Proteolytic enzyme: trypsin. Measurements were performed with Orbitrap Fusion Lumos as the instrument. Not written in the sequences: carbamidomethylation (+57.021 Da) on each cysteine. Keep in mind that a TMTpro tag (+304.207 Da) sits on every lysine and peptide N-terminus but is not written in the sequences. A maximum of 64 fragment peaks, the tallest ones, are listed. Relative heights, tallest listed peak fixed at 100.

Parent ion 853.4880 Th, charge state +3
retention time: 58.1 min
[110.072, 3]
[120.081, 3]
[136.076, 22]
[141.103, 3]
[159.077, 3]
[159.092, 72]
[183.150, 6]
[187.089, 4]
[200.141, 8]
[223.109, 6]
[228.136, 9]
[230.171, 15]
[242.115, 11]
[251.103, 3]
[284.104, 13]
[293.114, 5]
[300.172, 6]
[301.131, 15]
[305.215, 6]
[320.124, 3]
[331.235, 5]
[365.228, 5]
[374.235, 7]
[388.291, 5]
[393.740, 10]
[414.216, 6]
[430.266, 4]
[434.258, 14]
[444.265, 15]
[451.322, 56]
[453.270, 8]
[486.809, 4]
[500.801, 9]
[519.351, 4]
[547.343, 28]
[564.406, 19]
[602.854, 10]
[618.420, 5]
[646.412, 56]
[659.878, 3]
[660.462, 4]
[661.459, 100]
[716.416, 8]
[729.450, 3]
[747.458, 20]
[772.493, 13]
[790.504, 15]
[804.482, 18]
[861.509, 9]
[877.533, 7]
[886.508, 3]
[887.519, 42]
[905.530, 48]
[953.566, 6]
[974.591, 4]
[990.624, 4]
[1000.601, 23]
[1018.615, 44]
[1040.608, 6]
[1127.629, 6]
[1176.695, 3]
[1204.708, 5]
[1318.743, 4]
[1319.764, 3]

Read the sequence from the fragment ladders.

The precursor at m/z 853.4880, charge 3+, has a neutral mass of 2557.442 Da.

From a start of water plus a proton (19.018), the y ions read from the C-terminal end:
y1 451.322: +432.304 = K(+304.21)
y2 564.406: +113.084 = L/I
y3 661.459: +97.053 = P
y4 790.504: +129.045 = E
y5 953.566: +163.062 = Y
y6 1040.608: +87.042 = S
y7 1127.629: +87.021 = S
Whole peptide (MH+) minus the last y ion: 1430.82 = unidentified residues

b series, read from the N-terminus, starting from a proton (1.007):
b1 434.258: +433.251 = E with the terminal +304.21
b2 547.343: +113.085 = L/I
b3 646.412: +99.069 = V
b4 747.458: +101.046 = T
b5 804.482: +57.024 = G
b6 905.530: +101.048 = T
b7 1018.615: +113.085 = L/I
b9 1318.743: +300.128 = perhaps H + Y, or N + W (order unknown)

From b 1318.743, y 1127.629 and the neutral mass: 113.08 = L/I

Result: ELVTGTL<gap 300.128>LSSYEPLK, incomplete where a mass is shown. Leu and Ile weigh the same, so both are written L.

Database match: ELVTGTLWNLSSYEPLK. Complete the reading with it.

300.128 Da is WN, whose residues add up to 300.122.
The peptide's calculated mass is 2557.429 Da.

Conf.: 99%
Fragment assignments:
136.076  imm(Y)
159.077  int. TG
159.092  imm(W)
200.141  int. NL-CO
223.109  int. SY-CO
228.136  int. NL
251.103  int. SY
293.114  int. YE
300.172  int. LW
301.131  int. WN
305.215  tag ion
331.235  y3++
414.216  int. LWN
434.258  b1
451.322  y1
519.351  a2
547.343  b2
564.406  y2
618.420  a3
646.412  b3
661.459  y3
729.450  b4-H2O
747.458  b4
772.493  y4-H2O
790.504  y4
804.482  b5
877.533  a6
887.519  b6-H2O
905.530  b6
953.566  y5
990.624  a7
1000.601  b7-H2O
1018.615  b7
1040.608  y6
1127.629  y7
1318.743  b9